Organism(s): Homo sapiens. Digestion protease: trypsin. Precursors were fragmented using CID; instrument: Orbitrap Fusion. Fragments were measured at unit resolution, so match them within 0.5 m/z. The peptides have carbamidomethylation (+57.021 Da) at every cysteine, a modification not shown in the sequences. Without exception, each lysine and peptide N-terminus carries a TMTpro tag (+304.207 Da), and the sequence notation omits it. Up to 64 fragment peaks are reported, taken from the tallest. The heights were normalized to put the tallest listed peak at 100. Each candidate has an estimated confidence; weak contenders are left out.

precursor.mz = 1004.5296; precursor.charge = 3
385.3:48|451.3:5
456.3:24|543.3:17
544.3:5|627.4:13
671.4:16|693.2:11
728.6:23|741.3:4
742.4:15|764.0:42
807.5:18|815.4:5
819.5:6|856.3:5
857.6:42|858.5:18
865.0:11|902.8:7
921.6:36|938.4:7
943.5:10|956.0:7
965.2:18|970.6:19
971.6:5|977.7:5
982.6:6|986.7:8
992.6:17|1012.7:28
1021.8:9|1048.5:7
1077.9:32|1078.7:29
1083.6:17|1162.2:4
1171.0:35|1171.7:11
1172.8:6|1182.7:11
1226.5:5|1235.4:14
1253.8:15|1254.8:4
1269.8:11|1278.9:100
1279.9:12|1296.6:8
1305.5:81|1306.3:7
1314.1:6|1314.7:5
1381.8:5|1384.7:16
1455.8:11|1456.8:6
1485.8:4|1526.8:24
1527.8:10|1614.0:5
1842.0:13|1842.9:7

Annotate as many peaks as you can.
385.3 [y3]; 456.3 [y4]; 543.3 [y5]; 671.4 [y6]; 742.4 [y7]; 857.6 [y8]; 970.6 [y9]; 1083.6 [y10]; 1485.8 [y14]; 819.5 [b5]; 982.6 [b6]; 1182.7 [b8]; 1253.8 [b9]; 627.4 [b9++]; 1384.7 [b10]; 1455.8 [b11]; 728.6 [b11++]; 1526.8 [b12]; 764.0 [b12++]; 1614.0 [b13]; 807.5 [b13++]; 865.0 [b14++]; 1842.0 [b15]; 921.6 [b15++]; 965.2 [b16++]; 1021.8 [b17++]; 1077.9 [b18++]; 1171.0 [b20++]; 1235.4 [b21++]; 1278.9 [b22++]; 1314.1 [b23++]; 1381.8 [y13-NH3]; 956.0 [b16-H2O++]; 1012.7 [b17-H2O++]; 1162.2 [b20-H2O++]; 1305.5 [b23-H2O++]; 544.3 [y5 iso1]; 858.5 [y8 iso1]; 971.6 [y9 iso1]; 1254.8 [b9 iso1]; 1456.8 [b11 iso1]; 1527.8 [b12 iso1]; 1842.9 [b15 iso1]

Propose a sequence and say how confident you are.
VAGTWYSLAMAASDISLLDAQSAPLR
How sure: 0.99
Next best: none

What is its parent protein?
Beta-lactoglobulin (LGB, P02754, Bos taurus), residues 31 to 56.